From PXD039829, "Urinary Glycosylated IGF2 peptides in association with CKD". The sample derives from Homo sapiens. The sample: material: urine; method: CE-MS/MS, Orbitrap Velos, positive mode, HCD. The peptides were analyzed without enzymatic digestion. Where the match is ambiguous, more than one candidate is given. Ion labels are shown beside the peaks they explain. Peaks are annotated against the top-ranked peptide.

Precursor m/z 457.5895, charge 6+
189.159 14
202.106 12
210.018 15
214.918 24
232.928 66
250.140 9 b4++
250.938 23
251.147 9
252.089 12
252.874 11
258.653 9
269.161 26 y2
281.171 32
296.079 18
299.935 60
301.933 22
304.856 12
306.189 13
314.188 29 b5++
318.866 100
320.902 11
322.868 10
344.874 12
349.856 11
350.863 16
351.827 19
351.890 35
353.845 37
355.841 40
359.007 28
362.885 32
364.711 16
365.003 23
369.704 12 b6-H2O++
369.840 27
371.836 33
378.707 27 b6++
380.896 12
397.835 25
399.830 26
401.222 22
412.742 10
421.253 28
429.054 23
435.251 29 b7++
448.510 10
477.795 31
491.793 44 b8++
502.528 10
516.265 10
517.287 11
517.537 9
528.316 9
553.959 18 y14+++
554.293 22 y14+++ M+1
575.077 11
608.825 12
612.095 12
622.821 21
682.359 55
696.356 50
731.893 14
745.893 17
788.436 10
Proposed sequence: RRGEKELLVPRSSTSPDRIFFHL
Estimated confidence: 90%
Molecular formula: C122H198N38O34
Calculated mass: 2739.4933 Da
Bonds covered: 7 of 22
Protein: Alpha-1B-glycoprotein (A1BG, P04217)
Order taken from the database: R1-E4, P10-F21, H22-L23